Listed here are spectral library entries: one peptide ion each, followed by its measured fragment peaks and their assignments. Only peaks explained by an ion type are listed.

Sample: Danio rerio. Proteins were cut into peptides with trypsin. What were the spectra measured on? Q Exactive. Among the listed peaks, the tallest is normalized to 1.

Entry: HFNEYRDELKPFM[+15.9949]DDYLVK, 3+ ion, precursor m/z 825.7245
217.133: 0.28 = internal PF-CO
245.128: 0.19 = internal PF
246.180: 0.47 = y2
257.139: 0.80 = a2
285.134: 1.00 = b2
359.264: 0.17 = y3
381.168: 0.13 = b3-H2O
522.329: 0.40 = y4
528.217: 0.20 = b4
546.229: 0.25 = b8^2+
572.276: 0.21 = y9^2+
602.772: 0.22 = b9^2+
622.218: 0.26 = internal PFM[+15.9949]DD
637.350: 0.16 = y5
666.819: 0.61 = b10^2+
715.345: 0.14 = b11^2+
785.279: 0.14 = internal PFM[+15.9949]DDY
804.393: 0.52 = prec-CH4SO^3+
962.408: 0.22 = b7
1046.483: 0.14 = y8
1058.945: 0.16 = b16^2+
1079.540: 0.55 = y9-CH4SO
1091.447: 0.32 = b8
1115.497: 0.18 = b17^2+
1143.538: 0.52 = y9
1204.540: 0.38 = b9
1332.631: 0.80 = b10
P(correct): 99%